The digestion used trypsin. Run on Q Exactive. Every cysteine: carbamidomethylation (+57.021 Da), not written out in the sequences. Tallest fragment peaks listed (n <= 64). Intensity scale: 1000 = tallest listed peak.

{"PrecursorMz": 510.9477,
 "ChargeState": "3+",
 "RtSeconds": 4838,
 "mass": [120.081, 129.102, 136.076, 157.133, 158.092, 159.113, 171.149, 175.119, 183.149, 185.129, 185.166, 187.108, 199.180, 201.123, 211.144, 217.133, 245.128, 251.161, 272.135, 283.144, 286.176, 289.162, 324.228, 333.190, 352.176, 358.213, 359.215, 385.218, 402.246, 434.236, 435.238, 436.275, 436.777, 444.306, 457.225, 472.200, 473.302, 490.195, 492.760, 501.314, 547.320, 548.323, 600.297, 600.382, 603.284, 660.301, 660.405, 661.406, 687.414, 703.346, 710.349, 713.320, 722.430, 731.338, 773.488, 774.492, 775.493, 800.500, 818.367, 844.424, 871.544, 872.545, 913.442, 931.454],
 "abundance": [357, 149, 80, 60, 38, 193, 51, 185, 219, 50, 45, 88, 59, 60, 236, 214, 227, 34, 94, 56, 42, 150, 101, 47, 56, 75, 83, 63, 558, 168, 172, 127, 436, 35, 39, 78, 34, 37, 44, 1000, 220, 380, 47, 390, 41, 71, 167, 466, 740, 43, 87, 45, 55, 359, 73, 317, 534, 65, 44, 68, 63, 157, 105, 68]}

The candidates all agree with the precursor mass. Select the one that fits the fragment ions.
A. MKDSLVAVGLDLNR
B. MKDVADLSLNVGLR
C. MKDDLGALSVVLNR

(C)
Match counts for b and y ions: 3 for A, 4 for B and 15 for C.

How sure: secure, 99%
Marked peaks:
int AL-CO 157.133
y1-NH3 158.092
int SV-CO 159.113
y1 175.119
int AL 185.129
int SV 187.108
int LS 201.123
y4²⁺ 251.161
y2-NH3 272.135
int SVV 286.176
y2 289.162
y3-NH3 385.218
y3 402.246
y8²⁺ 436.275
b9-H2O²⁺ 457.225
b4 490.195
y4 501.314
y5 600.382
b5 603.284
b6 660.301
y6 687.414
a7 703.346
b7 731.338
y7 800.500
b8 844.424
b9-H2O 913.442
b9 931.454